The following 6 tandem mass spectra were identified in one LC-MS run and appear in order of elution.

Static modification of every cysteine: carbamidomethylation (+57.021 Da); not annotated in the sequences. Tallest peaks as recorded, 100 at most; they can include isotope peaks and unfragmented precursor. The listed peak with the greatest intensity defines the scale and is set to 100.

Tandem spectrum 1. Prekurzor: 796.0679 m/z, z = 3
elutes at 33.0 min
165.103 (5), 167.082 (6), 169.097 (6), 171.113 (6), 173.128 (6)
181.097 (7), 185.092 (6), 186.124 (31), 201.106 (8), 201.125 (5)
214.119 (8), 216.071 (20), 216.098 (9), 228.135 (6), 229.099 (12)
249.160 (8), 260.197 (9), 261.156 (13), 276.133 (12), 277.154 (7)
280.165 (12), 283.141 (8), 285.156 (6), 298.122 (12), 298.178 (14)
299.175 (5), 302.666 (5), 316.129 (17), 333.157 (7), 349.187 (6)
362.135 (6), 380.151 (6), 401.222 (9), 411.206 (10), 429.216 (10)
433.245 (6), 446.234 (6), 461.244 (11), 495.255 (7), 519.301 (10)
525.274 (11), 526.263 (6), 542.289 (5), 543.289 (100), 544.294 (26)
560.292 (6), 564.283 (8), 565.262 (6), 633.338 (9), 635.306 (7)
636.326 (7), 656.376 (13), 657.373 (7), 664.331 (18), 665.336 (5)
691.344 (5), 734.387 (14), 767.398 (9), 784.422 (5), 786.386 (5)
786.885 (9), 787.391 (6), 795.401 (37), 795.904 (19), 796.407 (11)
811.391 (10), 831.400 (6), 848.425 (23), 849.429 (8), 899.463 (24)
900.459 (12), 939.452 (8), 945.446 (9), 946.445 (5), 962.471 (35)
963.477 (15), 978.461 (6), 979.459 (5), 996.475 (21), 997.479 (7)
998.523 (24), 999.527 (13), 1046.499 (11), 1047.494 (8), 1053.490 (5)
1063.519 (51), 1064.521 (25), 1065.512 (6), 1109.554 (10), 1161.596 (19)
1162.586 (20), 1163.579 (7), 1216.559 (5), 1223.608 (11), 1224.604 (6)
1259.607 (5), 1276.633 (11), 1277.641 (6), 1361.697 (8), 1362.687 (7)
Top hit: GKYSEVFQGINVTNNTNCVIK as its M+1 isotope
Reliability: 99%
Source protein: non-specific serine/threonine protein kinase (EmuJ_000457900, A0A068XY46) | Location: 46-66 | Neutral mass: 2385.182 Da (M+1 peak)
Assigned peaks: 1063.519 (y9), 962.471 (y8), 186.124 (b2), 1064.521 (y9 M+1), 848.425 (y7), 996.475 (b9), 1162.586 (y10), 664.331 (b6), 963.477 (y8 M+1), 734.387 (y6), 1046.499 (y9-NH3), 1276.633 (y11), 1223.608 (b11), 519.301 (y4), 1109.554 (b10), 811.391 (b7), 945.446 (y8-NH3), 260.197 (y2), 633.338 (y5), 849.429 (y7 M+1), 1047.494 (y9-NH3 M+1), 939.452 (b8), 997.479 (b9 M+1), 1163.579 (y10 M+1), 333.157 (int FQG), 831.400 (y7-NH3), 285.156 (int GIN), 169.097 (b2-NH3), 978.461 (b9-H2O), 349.187 (b3), 565.262 (b5), 1277.641 (y11 M+1), 1224.604 (b11 M+1), 946.445 (y8-NH3 M+1), 1259.607 (y11-NH3), 665.336 (b6 M+1), 979.459 (b9-H2O M+1)

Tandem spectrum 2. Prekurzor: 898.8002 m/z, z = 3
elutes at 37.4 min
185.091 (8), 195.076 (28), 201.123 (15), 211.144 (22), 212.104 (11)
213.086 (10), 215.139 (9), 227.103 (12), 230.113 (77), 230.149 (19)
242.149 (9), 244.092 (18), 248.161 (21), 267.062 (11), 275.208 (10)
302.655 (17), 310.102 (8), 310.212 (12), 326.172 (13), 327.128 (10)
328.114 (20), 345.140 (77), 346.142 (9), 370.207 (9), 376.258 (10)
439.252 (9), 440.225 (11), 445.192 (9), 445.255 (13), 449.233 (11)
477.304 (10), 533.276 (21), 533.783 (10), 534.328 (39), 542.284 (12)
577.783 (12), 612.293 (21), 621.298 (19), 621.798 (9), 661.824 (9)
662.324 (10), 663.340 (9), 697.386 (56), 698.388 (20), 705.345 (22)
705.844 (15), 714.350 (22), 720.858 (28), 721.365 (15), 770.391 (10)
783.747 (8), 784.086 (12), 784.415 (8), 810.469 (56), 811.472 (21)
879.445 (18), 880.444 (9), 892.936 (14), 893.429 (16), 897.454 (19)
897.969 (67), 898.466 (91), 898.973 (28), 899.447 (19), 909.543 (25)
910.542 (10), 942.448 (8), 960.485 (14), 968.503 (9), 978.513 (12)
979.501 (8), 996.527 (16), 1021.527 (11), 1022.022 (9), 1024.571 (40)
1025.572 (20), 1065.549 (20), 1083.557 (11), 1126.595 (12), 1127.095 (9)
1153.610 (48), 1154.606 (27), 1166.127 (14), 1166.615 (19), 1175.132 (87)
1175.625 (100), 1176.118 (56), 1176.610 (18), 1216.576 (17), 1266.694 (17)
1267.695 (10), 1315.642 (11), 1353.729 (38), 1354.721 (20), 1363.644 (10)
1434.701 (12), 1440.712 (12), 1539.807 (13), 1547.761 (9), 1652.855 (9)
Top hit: TQDPPIHHDLSVSLEDVLYGTTKK as its M+1 isotope
Reliability: 99%
Source protein: DnaJ homolog subfamily B member 13 (A0A068Y8S0) | Location: 178-201 | Neutral mass: 2693.379 Da (M+1 peak)
Assigned peaks: 1175.625 (y21²⁺ M+1), 898.466 (p³⁺), 1175.132 (y21²⁺), 345.140 (b3), 230.113 (b2), 697.386 (y6), 1176.118 (y21²⁺ M+2), 810.469 (y7), 1153.610 (y10), 1024.571 (y9), 534.328 (y5), 1353.729 (y12), 1154.606 (y10 M+1), 909.543 (y8), 211.144 (int PI), 705.345 (b13-H2O²⁺), 714.350 (b13²⁺), 811.472 (y7 M+1), 612.293 (b11-H2O²⁺), 1354.721 (y12 M+1), 328.114 (b3-NH3), 698.388 (y6 M+1), 1025.572 (y9 M+1), 230.149 (y4-H2O²⁺), 621.298 (b11²⁺), 244.092 (int QD), 1266.694 (y11), 705.844 (b13-H2O²⁺ M+1), 201.123 (int LS), 1166.127 (y21-H2O²⁺), 892.936 (b16²⁺), 1539.807 (y14), 445.255 (int PPIH), 1126.595 (y20²⁺), 577.783 (b10²⁺), 1021.527 (y18²⁺), 212.104 (b2-H2O), 376.258 (y3), 327.128 (b3-H2O), 477.304 (y4), 275.208 (y2), 1267.695 (y11 M+1), 910.542 (y8 M+1), 213.086 (b2-NH3), 662.324 (b12-NH3²⁺), 445.192 (int SLED), 661.824 (b12-H2O²⁺), 621.798 (b11²⁺ M+1), 1127.095 (y20²⁺ M+1), 346.142 (b3 M+1), 1022.022 (y18²⁺ M+1), 942.448 (b17²⁺)

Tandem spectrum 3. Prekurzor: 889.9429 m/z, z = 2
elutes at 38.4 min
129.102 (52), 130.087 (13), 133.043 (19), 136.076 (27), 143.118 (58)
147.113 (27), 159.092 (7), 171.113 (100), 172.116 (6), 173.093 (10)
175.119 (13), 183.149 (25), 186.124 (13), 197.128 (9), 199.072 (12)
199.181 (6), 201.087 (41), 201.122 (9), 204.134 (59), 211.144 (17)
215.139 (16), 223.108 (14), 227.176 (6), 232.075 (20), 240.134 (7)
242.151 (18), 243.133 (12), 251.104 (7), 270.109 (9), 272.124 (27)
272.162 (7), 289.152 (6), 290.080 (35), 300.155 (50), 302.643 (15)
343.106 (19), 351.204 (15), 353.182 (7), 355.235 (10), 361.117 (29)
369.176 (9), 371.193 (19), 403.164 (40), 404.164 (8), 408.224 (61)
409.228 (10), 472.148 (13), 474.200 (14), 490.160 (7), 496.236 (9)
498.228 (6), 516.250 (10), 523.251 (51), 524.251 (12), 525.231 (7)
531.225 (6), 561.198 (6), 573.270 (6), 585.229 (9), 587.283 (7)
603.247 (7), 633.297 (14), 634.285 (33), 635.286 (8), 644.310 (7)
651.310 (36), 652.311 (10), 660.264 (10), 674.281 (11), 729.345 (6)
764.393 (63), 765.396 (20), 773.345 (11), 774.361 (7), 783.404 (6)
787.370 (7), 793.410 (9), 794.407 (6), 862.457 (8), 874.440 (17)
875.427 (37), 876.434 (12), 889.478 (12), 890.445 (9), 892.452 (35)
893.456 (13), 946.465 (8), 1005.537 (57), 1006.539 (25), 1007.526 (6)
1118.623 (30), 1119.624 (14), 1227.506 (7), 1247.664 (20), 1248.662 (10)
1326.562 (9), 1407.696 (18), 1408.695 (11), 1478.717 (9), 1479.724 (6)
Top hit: VAEACELLQLQDGFGK as its M+1 isotope
Reliability: 99%
Neutral mass: 1777.871 Da (M+1 peak)
Assigned peaks: 171.113 (b2), 764.393 (y7), 408.224 (y4), 204.134 (y2), 143.118 (a2), 1005.537 (y9), 129.102 (y1-H2O), 523.251 (y5), 300.155 (b3), 201.087 (int AE), 403.164 (int CEL), 875.427 (y8-NH3), 651.310 (y6), 290.080 (int CE), 892.452 (y8), 634.285 (y6-NH3), 1118.623 (y10), 361.117 (int EAC), 147.113 (y1), 272.124 (int AEA), 1006.539 (y9 M+1), 1247.664 (y11), 765.396 (y7 M+1), 232.075 (int AC), 133.043 (imm. C(cam)), 371.193 (b4), 343.106 (int EAC-H2O), 242.151 (int LQ), 1407.696 (y12), 874.440 (y8-H2O), 215.139 (int EL-CO), 351.204 (y3), 633.297 (y6-H2O), 1119.624 (y10 M+1), 474.200 (int ACEL), 130.087 (y1-NH3), 893.456 (y8 M+1), 186.124 (y2-H2O), 243.133 (int EL), 876.434 (y8-NH3 M+1), 524.251 (y5 M+1), 773.345 (b7), 1408.695 (y12 M+1), 1248.662 (y11 M+1), 516.250 (int CELL), 660.264 (b6), 409.228 (y4 M+1), 173.093 (int AE-CO), 652.311 (y6 M+1), 355.235 (int LLQ), 404.164 (int CEL M+1), 635.286 (y6-NH3 M+1), 490.160 (int EACE), 272.162 (a3), 353.182 (b4-H2O), 172.116 (b2 M+1), 227.176 (int LL), 199.181 (int LL-CO), 531.225 (b5)

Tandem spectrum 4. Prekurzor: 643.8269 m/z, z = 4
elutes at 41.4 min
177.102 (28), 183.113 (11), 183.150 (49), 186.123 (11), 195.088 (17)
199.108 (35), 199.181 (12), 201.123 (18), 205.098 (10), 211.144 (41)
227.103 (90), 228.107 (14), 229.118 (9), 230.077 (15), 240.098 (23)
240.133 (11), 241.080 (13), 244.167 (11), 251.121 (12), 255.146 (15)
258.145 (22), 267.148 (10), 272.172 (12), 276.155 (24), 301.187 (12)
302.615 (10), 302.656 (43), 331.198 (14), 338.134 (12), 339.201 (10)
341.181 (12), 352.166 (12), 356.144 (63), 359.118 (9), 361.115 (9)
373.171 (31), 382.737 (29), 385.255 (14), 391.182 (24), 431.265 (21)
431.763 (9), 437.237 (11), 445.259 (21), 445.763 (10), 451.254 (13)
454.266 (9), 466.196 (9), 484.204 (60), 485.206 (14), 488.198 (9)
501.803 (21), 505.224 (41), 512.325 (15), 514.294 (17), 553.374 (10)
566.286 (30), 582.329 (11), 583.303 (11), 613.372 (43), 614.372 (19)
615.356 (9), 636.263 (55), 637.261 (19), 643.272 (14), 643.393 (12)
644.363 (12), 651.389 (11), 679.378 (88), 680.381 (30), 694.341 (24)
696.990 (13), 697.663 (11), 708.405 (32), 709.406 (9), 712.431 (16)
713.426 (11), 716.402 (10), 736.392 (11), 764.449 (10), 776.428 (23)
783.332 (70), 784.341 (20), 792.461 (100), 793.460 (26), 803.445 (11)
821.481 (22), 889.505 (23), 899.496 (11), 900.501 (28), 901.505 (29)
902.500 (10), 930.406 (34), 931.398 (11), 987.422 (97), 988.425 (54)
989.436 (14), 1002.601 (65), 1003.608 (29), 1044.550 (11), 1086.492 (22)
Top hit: LPDKGPAIPLPEEQVGFFMNDEK as its M+1 isotope
Reliability: 99%
Source protein: Gelsolin (EmuJ_000882300, A0A068Y9I0) | Location: 46-68 | Neutral mass: 2571.278 Da (M+1 peak)
Assigned peaks: 792.461 (b8), 987.422 (y8), 227.103 (int PE), 679.378 (b7), 783.332 (y6), 1002.601 (b10), 356.144 (int PEE), 484.204 (int PEEQ), 636.263 (y5), 988.425 (y8 M+1), 183.150 (a2), 505.224 (y4), 211.144 (b2), 199.108 (int PE-CO), 930.406 (y7), 373.171 (y3-H2O), 566.286 (int PLPEE), 680.381 (b7 M+1), 1003.608 (b10 M+1), 177.102 (int GF-CO), 793.460 (b8 M+1), 391.182 (y3), 694.341 (int PLPEEQ), 276.155 (y2), 258.145 (y2-H2O), 1086.492 (y9), 445.259 (b9²⁺), 501.803 (b10²⁺), 784.341 (y6 M+1), 637.261 (y5 M+1), 230.077 (int ND), 228.107 (int PE M+1), 989.436 (y8 M+2), 485.206 (int PEEQ M+1), 338.134 (int PEE-H2O), 341.181 (int PDK), 352.166 (int GFF), 437.237 (b4-NH3), 186.123 (int KG), 339.201 (int GPAI), 205.098 (int GF), 445.763 (b9²⁺ M+1), 454.266 (b4), 359.118 (int NDE), 488.198 (y4-NH3), 361.115 (int MND)

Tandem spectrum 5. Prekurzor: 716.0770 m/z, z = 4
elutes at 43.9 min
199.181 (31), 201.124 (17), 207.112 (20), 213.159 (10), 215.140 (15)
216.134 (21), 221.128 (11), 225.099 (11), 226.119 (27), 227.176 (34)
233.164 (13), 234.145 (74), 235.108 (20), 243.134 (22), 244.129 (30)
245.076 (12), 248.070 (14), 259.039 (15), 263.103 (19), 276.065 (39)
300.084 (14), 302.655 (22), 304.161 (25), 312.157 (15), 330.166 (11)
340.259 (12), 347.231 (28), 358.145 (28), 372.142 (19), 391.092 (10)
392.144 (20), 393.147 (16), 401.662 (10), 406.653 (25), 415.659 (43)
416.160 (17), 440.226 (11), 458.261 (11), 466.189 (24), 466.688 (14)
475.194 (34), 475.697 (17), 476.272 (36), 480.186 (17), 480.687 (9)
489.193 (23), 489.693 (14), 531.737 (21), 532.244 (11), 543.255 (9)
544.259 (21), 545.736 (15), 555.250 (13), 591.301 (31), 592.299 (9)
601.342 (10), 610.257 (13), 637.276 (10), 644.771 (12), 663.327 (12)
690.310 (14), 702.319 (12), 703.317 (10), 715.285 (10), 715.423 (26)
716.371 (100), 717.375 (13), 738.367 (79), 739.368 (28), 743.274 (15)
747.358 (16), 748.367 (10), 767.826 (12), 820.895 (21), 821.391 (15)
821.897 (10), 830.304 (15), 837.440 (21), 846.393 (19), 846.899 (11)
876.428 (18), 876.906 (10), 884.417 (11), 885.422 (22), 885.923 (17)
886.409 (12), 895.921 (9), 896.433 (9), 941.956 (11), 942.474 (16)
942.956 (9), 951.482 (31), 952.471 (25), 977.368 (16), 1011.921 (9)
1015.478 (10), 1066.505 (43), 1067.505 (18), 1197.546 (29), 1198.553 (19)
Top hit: DCDKSHSFLESLDKMDNVFDELSK as its M+2 isotope
Reliability: 99%
Source protein: Coatomer subunit epsilon (EmuJ_000981700, A0A068YC43) | Location: 268-291 | Neutral mass: 2860.279 Da (M+2 peak)
Assigned peaks: 738.367 (y6), 234.145 (y2), 415.659 (b7²⁺), 1066.505 (y9), 276.065 (b2), 476.272 (y4), 591.301 (y5), 951.482 (y8), 244.129 (int DK), 1197.546 (y10), 347.231 (y3), 739.368 (y6 M+1), 406.653 (b7-H2O²⁺), 489.193 (b8²⁺), 243.134 (int LE), 885.422 (y15²⁺), 820.895 (y14²⁺), 216.134 (y2-H2O), 837.440 (y7), 207.112 (int SF-CO), 235.108 (int SF), 392.144 (int FDE), 372.142 (b6²⁺), 1198.553 (y10 M+1), 263.103 (int FD), 1067.505 (y9 M+1), 885.923 (y15²⁺ M+1), 416.160 (b7²⁺ M+1), 480.186 (b8-H2O²⁺), 201.124 (int SL), 977.368 (b8), 830.304 (b7), 821.391 (y14²⁺ M+1), 215.140 (int LE-CO), 743.274 (b6), 545.736 (b9²⁺), 312.157 (int LES-H2O), 248.070 (a2), 489.693 (b8²⁺ M+1), 610.257 (b10²⁺), 767.826 (b13²⁺), 245.076 (int DE), 663.327 (y11²⁺), 644.771 (b11-H2O²⁺), 225.099 (int SH), 330.166 (int LES), 458.261 (y4-H2O), 941.956 (y16²⁺), 440.226 (int KSHS), 1015.478 (y17²⁺), 821.897 (y14²⁺ M+2), 876.906 (y15-NH3²⁺), 391.092 (b3), 715.285 (a6), 480.687 (b8-H2O²⁺ M+1), 1011.921 (b17²⁺), 592.299 (y5 M+1)

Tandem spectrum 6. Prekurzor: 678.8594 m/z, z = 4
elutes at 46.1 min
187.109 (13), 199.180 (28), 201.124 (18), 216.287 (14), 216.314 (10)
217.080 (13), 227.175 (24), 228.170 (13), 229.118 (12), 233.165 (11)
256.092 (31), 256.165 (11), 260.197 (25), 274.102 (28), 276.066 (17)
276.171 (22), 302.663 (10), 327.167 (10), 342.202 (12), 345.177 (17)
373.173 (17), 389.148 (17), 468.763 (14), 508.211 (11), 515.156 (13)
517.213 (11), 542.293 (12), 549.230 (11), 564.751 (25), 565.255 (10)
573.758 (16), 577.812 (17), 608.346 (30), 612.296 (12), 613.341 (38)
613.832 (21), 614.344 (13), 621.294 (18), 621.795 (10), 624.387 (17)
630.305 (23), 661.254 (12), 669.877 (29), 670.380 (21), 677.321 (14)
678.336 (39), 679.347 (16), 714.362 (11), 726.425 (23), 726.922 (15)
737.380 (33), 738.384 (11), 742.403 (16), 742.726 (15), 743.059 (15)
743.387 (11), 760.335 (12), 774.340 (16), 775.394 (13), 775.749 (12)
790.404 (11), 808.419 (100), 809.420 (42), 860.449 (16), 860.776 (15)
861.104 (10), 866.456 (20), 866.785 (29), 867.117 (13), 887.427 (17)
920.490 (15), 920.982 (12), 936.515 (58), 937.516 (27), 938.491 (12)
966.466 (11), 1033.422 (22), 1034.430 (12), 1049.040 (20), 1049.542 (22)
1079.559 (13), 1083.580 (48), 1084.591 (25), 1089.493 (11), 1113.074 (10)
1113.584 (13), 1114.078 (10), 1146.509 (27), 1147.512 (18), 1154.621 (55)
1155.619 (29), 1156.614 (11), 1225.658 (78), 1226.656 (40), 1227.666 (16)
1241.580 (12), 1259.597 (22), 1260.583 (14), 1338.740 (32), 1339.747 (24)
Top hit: IGTDVKEQCDLLIAAFKAESNFIK as its M+2 isotope
Reliability: 99%
Source protein: Adenylyl cyclase-associated protein (EmuJ_000897100, A0A068YG57) | Location: 67-90 | Neutral mass: 2711.408 Da (M+2 peak)
Assigned peaks: 808.419 (y7), 1225.658 (y11), 936.515 (y8), 1154.621 (y10), 1083.580 (y9), 809.420 (y7 M+1), 1226.656 (y11 M+1), 613.341 (y11²⁺), 737.380 (y6), 1338.740 (y12), 256.092 (int GTD-H2O), 608.346 (y5), 1155.619 (y10 M+1), 669.877 (y12²⁺), 866.785 (y23³⁺ M+1), 199.180 (int LL-CO), 274.102 (int GTD), 1146.509 (b10), 937.516 (y8 M+1), 564.751 (b10-H2O²⁺), 260.197 (y2), 1084.591 (y9 M+1), 1339.747 (y12 M+1), 227.175 (int LL), 726.425 (y13²⁺), 630.305 (b11²⁺), 1259.597 (b11), 276.171 (int FK), 1049.542 (y18²⁺ M+1), 670.380 (y12²⁺ M+1), 866.456 (y23³⁺), 1049.040 (y18²⁺), 1147.512 (b10 M+1), 621.294 (b11-H2O²⁺), 201.124 (int DL-CO), 373.173 (int GTDV), 577.812 (y10²⁺), 276.066 (int CD), 389.148 (int CDL), 573.758 (b10²⁺), 742.403 (y19³⁺), 1227.666 (y11 M+2), 920.490 (y16²⁺), 726.922 (y13²⁺ M+1), 468.763 (y8²⁺), 1113.584 (y19²⁺ M+1), 217.080 (int TD), 867.117 (y23³⁺ M+2), 228.170 (int VK), 229.118 (int DL), 342.202 (int DLL), 542.293 (y9²⁺), 1241.580 (b11-H2O), 1156.614 (y10 M+2), 790.404 (y7-H2O), 256.165 (int IAA), 738.384 (y6 M+1), 565.255 (b10-H2O²⁺ M+1), 1114.078 (y19²⁺ M+2), 621.795 (b11-H2O²⁺ M+1), 1113.074 (y19²⁺)

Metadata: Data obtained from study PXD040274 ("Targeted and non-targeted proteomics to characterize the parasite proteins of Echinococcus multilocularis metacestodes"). The analysed material came from Echinococcus multilocularis. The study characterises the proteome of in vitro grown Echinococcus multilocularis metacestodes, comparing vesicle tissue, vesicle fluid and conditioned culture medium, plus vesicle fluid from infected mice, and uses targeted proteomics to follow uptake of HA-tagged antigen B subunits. Sample conditions: material: metacestode vesicle tissue; method: nanoLC C18, Q Exactive, data-dependent label-free. The digesting enzyme was trypsin. Fragmentation type: HCD.